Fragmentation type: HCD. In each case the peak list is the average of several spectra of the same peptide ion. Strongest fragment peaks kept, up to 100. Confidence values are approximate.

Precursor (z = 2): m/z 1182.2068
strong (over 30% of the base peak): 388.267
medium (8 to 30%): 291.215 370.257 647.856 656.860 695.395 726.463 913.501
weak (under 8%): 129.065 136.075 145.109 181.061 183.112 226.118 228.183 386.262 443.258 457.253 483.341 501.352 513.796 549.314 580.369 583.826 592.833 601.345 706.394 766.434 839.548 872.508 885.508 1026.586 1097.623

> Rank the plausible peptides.
[+144.1021]-K[+144.1021]YDAFLASQVILPQIPK[+144.1021]
Estimated confidence: 0.99

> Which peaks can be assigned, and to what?
136.075 [immonium Y] | 145.109 [cleaved tag] | 226.118 [int(PQ)] | 291.215 [y1] | 370.257 [y2-H2O] | 388.267 [y2] | 483.341 [y3-H2O] | 501.352 [y3] | 580.369 [b2] | 583.826 [b8-H2O++] | 592.833 [b8++] | 647.856 [b9-H2O++] | 656.860 [b9++] | 695.395 [b3] | 706.394 [b10++] | 726.463 [y5] | 766.434 [b4] | 839.548 [y6] | 885.508 [a5] | 913.501 [b5] | 1026.586 [b6] | 1097.623 [b7]

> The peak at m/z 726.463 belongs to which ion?
m/z 726.463 is y5: the last 5 residues (PQIPK), charge 1+.

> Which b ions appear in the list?
b2, b3, b4, b5, b6, b7, b8, b9 and b10.